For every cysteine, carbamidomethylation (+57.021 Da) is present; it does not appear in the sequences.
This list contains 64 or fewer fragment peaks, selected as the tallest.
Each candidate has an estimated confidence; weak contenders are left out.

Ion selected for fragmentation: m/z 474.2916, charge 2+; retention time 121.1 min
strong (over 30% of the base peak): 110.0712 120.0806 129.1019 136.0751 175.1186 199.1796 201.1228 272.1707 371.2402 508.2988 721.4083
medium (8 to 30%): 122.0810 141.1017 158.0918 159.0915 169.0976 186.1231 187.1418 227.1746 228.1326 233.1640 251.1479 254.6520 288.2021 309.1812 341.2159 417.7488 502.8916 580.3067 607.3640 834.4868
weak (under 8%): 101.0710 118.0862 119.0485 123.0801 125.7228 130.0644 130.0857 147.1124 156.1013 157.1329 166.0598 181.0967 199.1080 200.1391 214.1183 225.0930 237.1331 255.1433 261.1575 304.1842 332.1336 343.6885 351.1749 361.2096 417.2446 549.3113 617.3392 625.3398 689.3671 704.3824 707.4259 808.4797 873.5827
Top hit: ILNVHVPR
Confidence: 99%
Precursor error: -2.7 ppm
Bond coverage: 7 of 7
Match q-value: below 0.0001
Taxon: Homo sapiens
Order taken from the database: none
Peak annotations:
- imm. H, 110.0712
- y1-NH3, 158.0918
- y1, 175.1186
- int. NV-CO, 186.1231
- a2, 199.1796
- int. LN-CO, 200.1391
- int. NV, 214.1183
- b2, 227.1746
- int. LN, 228.1326
- int. VH, 237.1331
- y4++, 254.6520
- y2-NH3, 255.1433
- y2, 272.1707
- y5++, 304.1842
- b3, 341.2159
- int. NVH, 351.1749
- y6++, 361.2096
- y3, 371.2402
- y7++, 417.7488
- y4, 508.2988
- y5, 607.3640
- y6-NH3, 704.3824
- y6, 721.4083
- y7, 834.4868

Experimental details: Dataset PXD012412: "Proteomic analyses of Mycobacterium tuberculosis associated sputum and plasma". Species listed for the study: Mycobacterium tuberculosis and Homo sapiens. Sample conditions: extract: FASP tryptic digest. Digestion enzyme: trypsin. For these measurements the instrument was Q Exactive and fragmentation was done by HCD.